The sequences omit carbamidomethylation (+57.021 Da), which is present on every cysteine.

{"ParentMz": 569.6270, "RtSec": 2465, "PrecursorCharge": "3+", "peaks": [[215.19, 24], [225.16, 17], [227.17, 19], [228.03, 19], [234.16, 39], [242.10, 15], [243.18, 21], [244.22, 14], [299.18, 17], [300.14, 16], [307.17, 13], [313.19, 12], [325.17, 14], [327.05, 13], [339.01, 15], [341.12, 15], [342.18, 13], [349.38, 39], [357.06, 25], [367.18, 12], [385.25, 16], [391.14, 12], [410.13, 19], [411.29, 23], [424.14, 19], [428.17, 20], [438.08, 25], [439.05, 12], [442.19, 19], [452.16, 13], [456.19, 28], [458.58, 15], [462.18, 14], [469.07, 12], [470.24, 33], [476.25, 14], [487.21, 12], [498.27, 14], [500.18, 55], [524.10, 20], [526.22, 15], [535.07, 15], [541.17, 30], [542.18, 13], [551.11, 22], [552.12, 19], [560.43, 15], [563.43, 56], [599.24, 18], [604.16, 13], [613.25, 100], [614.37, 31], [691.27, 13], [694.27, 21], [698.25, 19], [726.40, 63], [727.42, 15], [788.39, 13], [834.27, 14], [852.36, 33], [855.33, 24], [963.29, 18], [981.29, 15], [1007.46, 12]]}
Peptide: ERVDLLEGTMTIDSK
Probability correct: 99%
Formula: C71H123N19O27S
Theoretical neutral mass: 1705.8557 Da
Explained intensity: 33%
Cleavages seen: 8 of 14
Protein: Signal transduction histidine-protein kinase/phosphatase DegS (degS, P13799)
Residues: 356-370
Species: Bacillus subtilis
Residues whose order the peaks leave open: E1-V3, G8-T9, M10-T11, I12-D13, S14-K15
Annotated peaks: y2 = 234.16, b5^2 = 307.17, b3-18 = 367.18, b3 = 385.25, b7^2 = 428.17, y4 = 462.18, b4 = 500.18, b5 = 613.25, b5+i = 614.37, y6 = 694.27, b6 = 726.40, b6+i = 727.42, y8 = 852.36, b7 = 855.33

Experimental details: Sample source (organism): Bacillus subtilis subsp. subtilis NCIB 3610 = ATCC 6051 = DSM 10. Sample conditions: strain: NCIB 3610; material: pellicle biofilm cells; time: 32 h. Protein cleavage by trypsin. Fragmented by HCD. Fragments were measured at unit resolution, so match them within 0.5 m/z.